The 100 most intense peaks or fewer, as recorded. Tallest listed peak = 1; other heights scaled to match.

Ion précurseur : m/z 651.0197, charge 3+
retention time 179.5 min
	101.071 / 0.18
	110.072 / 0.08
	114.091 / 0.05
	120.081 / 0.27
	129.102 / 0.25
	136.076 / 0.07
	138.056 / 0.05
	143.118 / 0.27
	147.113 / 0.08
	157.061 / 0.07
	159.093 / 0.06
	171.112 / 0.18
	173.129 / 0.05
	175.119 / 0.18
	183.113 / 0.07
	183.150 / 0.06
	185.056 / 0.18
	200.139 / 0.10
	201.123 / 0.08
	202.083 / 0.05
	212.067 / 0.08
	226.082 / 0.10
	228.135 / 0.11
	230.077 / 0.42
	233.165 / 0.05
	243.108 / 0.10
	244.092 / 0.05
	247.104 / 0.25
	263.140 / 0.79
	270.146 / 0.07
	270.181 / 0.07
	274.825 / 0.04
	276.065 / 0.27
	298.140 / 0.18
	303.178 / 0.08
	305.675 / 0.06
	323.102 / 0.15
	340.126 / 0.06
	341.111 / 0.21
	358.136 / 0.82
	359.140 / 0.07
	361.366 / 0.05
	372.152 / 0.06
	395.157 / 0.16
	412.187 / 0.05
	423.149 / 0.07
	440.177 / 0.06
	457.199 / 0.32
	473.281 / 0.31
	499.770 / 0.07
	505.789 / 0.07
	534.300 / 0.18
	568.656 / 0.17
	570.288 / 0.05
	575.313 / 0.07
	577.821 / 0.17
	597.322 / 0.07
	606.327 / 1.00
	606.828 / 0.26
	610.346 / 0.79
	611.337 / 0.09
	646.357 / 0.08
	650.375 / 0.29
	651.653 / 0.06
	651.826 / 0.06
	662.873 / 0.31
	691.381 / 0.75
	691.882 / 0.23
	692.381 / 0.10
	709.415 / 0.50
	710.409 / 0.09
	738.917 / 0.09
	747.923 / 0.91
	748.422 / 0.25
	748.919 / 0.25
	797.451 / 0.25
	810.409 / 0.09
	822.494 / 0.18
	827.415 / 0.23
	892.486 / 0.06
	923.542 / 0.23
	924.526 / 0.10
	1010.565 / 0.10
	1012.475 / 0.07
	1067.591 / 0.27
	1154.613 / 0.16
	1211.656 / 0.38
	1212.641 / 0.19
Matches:
- NN[Deamidated]QVLGIGSGSTIVHAVQR, probability 60%
- N[Deamidated]NQVLGIGSGSTIVHAVQR, probability 35%
From protein: Ribose-5-phosphate isomerase (RPIA, P49247)
Observed mass: 1950.037 Da
Peak identities (first sequence): 101.07 = imm Q, 110.07 = imm H, 143.12 = int LG-28, 171.11 = int LG, 175.12 = y1, 200.14 = int QV-28, 202.08 = a2, 212.07 = b2-18, 228.14 = int QV, 230.08 = b2, 244.09 = int N[Deamidated]Q, 270.18 = int VLG, 303.18 = y2, 305.68 = y5^2, 340.13 = b3-18, 341.11 = b3-17, 358.14 = b3, 359.14 = b3 iso1, 440.18 = b4-17, 457.20 = b4, 473.28 = y4, 505.79 = y9^2, 534.30 = y10^2, 570.29 = b5, 577.82 = y11^2, 597.32 = y12-18^2, 606.33 = y12^2, 606.83 = y12^2 iso1, 610.35 = y5, 662.87 = y13^2, 691.38 = y14^2, 691.88 = y14^2 iso1, 692.38 = y14^2 iso2, 709.42 = y6, 738.92 = y15-18^2, 747.92 = y15^2, 748.42 = y15^2 iso1, 748.92 = y15^2 iso2, 797.45 = y16^2, 822.49 = y7, 923.54 = y8, 1010.57 = y9, 1067.59 = y10, 1154.61 = y11, 1211.66 = y12

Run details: Sample source (organism): Homo sapiens. Experimental condition: fraction: 09. The digesting enzyme was trypsin. Fragmentation = HCD.